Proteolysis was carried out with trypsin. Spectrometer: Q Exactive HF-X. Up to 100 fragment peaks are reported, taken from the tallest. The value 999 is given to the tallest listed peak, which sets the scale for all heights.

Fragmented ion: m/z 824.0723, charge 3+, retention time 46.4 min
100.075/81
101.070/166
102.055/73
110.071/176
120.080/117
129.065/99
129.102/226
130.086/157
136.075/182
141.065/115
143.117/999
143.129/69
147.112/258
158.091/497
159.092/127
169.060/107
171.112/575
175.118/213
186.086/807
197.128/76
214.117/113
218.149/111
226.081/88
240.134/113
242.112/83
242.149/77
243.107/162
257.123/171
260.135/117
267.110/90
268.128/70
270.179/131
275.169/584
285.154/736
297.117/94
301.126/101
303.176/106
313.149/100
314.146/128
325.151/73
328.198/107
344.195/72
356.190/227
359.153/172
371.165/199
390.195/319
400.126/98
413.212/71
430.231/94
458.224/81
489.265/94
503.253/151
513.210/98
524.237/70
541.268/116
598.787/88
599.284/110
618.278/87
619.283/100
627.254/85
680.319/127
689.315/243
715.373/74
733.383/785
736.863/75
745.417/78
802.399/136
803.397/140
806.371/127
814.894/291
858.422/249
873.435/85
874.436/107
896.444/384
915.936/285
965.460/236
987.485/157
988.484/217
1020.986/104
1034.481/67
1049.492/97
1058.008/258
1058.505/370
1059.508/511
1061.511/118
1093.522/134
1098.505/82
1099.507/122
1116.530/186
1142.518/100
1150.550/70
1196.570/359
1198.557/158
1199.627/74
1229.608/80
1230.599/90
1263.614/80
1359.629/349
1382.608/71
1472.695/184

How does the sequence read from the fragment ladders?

With m/z 824.0723 and charge 3+, the precursor has a neutral mass of 2469.195 Da.

Stepping through the y ions from the C-terminus, beginning from water plus a proton (19.018):
y1 147.112: +128.094 = K
y2 218.149: +71.037 = A
y3 275.169: +57.020 = G
y4 390.195: +115.026 = D
y5 489.265: +99.070 = V
y7 733.383: +244.118 = a gap (could be F + P, or L/I + M, in either order)
y8 896.444: +163.061 = Y
y9 1059.508: +163.064 = Y
y10 1196.570: +137.062 = H
y11 1359.629: +163.059 = Y
y12 1472.695: +113.066 = L/I
Between the last y ion and the whole peptide (MH+): 997.51 = a stretch of undetermined residues

The b series goes from the N-terminus, and its starting value is a proton (1.007):
b2 171.112: +170.105 = a gap (could be A + V, or G + L/I, in either order)
b3 285.154: +114.042 = N
b4 356.190: +71.036 = A
b5 413.212: +57.022 = G
b6 541.268: +128.056 = Q

Across the two ladders, b 541.268 to the complement of y 1472.695: 457.25 = a stretch of undetermined residues

Partial sequence: [170.105]NAGQ[457.25]LYHYY[244.118]VDGAK. L is written for L/I.

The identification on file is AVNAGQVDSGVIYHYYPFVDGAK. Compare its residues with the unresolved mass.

- AV: calculated 170.106, observed 170.105
- VDSGV: calculated 457.217, observed 457.25
- PF: calculated 244.121, observed 244.118
Whole peptide: calculated 2469.196 Da, measured 2469.195.

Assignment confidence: confident, 99%
Peak identities:
- 101.070: imm Q
- 110.071: imm H
- 120.080: imm F
- 129.065: int(AG)
- 129.102: y1-H2O
- 130.086: y1-NH3
- 136.075: imm Y
- 143.117: a2
- 147.112: y1
- 158.091: int(NA-CO)
- 171.112: b2
- 186.086: int(NA)
- 214.117: int(VN)
- 218.149: y2
- 243.107: int(NAG)
- 257.123: int(AGQ)
- 268.128: b3-NH3
- 270.179: int(GVI)
- 275.169: y3
- 285.154: b3
- 301.126: int(YH)
- 328.198: a4
- 344.195: int(PFV)
- 356.190: b4
- 359.153: int(VDSG)
- 371.165: int(NAGQ)
- 390.195: y4
- 413.212: b5
- 489.265: y5
- 524.237: b6-NH3
- 541.268: b6
- 598.787: y10 2+
- 599.284: y10 2+ isotope
- 627.254: int(YHYY)
- 680.319: y11 2+
- 715.373: y7-H2O
- 733.383: y7
- 736.863: y12 2+
- 814.894: y14 2+
- 858.422: y15 2+
- 896.444: y8
- 915.936: y16 2+
- 965.460: y17 2+
- 1020.986: y18-NH3 2+
- 1049.492: y19-NH3 2+
- 1058.008: y19 2+
- 1058.505: y19 2+ isotope
- 1059.508: y9
- 1093.522: y20 2+
- 1098.505: b20 2+
- 1150.550: y21 2+
- 1196.570: y10
- 1359.629: y11
- 1472.695: y12